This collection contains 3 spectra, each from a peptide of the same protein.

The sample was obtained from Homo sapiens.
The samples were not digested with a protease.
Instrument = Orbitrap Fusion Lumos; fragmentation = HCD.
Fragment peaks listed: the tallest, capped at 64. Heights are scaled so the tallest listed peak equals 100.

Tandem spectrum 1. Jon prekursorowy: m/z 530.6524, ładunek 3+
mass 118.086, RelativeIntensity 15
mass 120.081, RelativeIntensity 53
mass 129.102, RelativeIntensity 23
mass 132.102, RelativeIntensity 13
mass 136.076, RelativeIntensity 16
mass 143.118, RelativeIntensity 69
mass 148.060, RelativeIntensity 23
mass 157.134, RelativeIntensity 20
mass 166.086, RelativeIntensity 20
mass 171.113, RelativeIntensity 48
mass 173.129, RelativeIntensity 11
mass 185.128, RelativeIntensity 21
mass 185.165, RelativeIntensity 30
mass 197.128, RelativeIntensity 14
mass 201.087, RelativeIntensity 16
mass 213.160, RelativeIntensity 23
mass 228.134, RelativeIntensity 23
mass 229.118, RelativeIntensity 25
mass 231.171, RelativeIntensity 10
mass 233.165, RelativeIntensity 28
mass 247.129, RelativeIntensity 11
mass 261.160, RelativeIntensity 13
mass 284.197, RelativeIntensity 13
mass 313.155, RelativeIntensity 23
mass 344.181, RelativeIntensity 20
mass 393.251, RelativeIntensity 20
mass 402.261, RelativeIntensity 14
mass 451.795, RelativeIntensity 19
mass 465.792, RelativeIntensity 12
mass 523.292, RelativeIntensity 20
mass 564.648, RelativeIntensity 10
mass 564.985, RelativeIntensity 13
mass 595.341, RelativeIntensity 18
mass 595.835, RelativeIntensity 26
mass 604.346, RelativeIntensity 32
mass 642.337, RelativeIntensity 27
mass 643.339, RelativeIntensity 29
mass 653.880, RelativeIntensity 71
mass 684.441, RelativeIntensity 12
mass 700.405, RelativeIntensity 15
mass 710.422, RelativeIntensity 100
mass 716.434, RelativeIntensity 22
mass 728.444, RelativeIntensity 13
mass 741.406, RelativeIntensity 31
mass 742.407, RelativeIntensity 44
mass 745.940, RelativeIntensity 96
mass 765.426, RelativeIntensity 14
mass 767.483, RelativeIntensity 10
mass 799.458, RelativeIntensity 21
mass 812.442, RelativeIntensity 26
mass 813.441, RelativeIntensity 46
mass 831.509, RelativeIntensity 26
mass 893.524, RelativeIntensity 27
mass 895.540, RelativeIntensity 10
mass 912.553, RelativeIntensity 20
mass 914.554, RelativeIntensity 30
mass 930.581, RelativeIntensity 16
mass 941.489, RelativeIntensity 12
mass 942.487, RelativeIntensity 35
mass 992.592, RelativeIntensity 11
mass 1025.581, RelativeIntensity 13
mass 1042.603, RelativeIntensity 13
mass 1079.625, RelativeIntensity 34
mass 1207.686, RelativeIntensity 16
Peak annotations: y1 = 166.086, y2 = 313.155, y4 = 523.292, y6 = 765.426, y7 = 893.524, y8 = 992.592, y9 = 1079.625, y10 = 1207.686, y10++ = 604.346, y11++ = 653.880, y12++ = 710.422, y13++ = 745.940, b2 = 171.113, b3 = 284.197, y10-H2O++ = 595.341, y10-NH3++ = 595.835, a2 = 143.118, int AI-CO = 157.134, int AI = 185.128, int IV-CO = 185.165, int IV = 213.160, int VQ = 228.134, int LF-CO = 233.165, int LF = 261.160, immonium F = 120.081
Sequence: VAIVQSVKNKPLFF (0.99)

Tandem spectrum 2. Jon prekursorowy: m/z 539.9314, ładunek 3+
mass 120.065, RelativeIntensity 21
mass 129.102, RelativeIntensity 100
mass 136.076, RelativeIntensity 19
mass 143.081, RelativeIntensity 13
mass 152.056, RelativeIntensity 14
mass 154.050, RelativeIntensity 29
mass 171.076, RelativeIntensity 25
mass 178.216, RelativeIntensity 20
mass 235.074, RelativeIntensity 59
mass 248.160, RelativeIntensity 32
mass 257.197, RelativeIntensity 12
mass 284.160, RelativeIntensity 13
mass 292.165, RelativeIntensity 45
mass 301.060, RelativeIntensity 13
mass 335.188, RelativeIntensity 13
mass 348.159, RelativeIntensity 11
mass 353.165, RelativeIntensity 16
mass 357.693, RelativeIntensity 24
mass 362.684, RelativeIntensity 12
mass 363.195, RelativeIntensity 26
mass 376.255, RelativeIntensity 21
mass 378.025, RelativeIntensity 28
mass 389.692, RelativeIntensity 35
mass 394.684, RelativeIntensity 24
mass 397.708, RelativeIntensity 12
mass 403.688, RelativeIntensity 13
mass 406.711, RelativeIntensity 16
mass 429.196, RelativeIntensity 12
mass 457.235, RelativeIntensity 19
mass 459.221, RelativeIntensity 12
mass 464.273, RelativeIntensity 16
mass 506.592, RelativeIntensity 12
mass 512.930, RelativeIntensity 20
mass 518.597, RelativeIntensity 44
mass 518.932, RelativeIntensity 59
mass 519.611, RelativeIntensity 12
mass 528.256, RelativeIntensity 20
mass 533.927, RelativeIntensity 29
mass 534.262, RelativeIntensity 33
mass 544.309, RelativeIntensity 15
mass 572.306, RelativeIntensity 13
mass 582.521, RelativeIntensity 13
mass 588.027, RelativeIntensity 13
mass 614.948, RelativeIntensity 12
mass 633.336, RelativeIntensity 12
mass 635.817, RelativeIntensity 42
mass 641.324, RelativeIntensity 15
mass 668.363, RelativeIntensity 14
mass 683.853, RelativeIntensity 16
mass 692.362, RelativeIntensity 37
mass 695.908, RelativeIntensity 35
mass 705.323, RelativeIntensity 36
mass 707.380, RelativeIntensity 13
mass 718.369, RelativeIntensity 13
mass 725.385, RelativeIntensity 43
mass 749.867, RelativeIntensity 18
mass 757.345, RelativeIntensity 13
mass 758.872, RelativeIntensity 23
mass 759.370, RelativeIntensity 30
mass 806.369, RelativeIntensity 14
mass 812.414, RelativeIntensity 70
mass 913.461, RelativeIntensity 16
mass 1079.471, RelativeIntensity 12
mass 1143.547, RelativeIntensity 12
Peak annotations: y1 = 120.065, y2 = 248.160, y3 = 376.255, y5 = 668.363, y6 = 725.385, y6++ = 363.195, y7 = 812.414, y7++ = 406.711, y8 = 913.461, y8++ = 457.235, y11++ = 635.817, y12++ = 692.362, b2 = 235.074, b3 = 348.159, b6 = 705.323, b6++ = 353.165, b7 = 806.369, b7++ = 403.688, b10 = 1079.471, b13++ = 749.867, y6-H2O = 707.380, y7-H2O++ = 397.708, y12-NH3++ = 683.853, b2-CH4SO = 171.076, b3-CH4SO = 284.160, b4-NH3 = 459.221, b6-CH4SO = 641.324, b7-H2O++ = 394.684, p-CH4SO+++ = 518.597, p-H2O+++ = 533.927, p-NH3+++ = 534.262, int KK = 257.197, int YK = 292.165, immonium Y = 136.076, p-CH4SO+++ isotope = 518.932
Sequence: SM(ox)IKNDTSGEYKKT (0.99)

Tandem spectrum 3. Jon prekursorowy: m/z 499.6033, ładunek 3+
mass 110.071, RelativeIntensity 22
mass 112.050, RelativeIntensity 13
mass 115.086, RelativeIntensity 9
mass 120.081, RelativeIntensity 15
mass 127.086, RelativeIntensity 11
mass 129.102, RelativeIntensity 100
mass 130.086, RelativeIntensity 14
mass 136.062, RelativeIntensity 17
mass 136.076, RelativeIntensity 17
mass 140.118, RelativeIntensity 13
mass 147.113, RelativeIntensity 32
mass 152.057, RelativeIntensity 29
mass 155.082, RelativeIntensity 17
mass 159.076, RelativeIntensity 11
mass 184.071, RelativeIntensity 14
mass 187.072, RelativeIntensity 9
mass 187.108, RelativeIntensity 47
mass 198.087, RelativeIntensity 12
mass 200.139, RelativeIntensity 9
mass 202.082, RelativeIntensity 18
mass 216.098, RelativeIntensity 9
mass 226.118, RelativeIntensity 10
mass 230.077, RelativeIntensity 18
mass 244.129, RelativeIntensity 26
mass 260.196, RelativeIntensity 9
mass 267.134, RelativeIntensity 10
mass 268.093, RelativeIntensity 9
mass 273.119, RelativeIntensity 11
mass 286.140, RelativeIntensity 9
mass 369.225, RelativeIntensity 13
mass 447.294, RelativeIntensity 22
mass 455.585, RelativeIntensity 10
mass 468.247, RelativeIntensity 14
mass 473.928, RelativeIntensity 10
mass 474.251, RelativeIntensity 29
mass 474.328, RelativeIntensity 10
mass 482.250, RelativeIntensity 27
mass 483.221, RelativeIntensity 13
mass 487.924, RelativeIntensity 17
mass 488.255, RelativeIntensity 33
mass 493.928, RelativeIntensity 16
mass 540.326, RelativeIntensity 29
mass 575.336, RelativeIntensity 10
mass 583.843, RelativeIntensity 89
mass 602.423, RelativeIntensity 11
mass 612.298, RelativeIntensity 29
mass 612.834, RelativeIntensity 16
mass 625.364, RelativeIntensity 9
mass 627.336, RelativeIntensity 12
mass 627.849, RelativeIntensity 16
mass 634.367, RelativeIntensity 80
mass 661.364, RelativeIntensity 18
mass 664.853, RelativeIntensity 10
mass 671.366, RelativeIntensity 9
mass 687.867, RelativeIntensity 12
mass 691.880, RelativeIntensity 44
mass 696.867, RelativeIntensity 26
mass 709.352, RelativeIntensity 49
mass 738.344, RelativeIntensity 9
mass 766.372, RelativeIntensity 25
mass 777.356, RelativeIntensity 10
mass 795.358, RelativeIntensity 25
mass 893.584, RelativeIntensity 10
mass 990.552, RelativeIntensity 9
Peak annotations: y1 = 147.113, y2 = 260.196, y4 = 474.328, y5 = 602.423, y7 = 893.584, y7++ = 447.294, y9++ = 540.326, y10++ = 583.843, y11++ = 634.367, y12++ = 691.880, b2 = 230.077, y1-H2O = 129.102, y1-NH3 = 130.086, y11-H2O++ = 625.364, a2 = 202.082, p-NH3+++ = 493.928, immonium Y = 136.076
Sequence: NDTSGEYKKTLLK (0.99)

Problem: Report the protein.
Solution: Annexin A6 (ANXA6, P08133).

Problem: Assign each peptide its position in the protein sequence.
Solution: SMIKNDTSGEYKKT (303-316), NDTSGEYKKTLLK (307-319), VAIVQSVKNKPLFF (591-604).

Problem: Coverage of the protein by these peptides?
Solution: In residues: 31 of 673, or 5%.